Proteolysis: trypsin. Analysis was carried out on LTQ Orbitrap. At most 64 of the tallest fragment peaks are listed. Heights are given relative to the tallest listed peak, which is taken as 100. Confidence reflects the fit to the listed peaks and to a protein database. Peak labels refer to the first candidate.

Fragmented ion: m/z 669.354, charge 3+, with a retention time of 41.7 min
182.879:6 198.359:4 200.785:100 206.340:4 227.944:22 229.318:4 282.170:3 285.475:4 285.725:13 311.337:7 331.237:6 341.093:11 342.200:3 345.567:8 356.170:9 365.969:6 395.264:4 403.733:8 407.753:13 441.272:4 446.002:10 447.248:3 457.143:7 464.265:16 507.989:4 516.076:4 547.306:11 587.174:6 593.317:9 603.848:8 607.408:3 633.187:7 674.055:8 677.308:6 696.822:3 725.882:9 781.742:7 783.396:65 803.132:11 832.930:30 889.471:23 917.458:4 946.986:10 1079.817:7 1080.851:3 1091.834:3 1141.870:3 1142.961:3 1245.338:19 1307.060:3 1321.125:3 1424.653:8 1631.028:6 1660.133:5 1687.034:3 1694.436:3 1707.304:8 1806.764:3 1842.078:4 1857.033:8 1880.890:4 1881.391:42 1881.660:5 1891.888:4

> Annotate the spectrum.
342.200 b3
403.733 y8++
441.272 b4
447.248 y9++
547.306 y11++
593.317 y17+++
603.848 y12++
725.882 y14++
783.396 y15++
832.930 y16++
889.471 y17++
946.986 y18++

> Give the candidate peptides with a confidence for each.
IDLVDDQ[Deamidated]ISLSGPHGIIGR
ID confidence: high, 98%
Other possibilities: none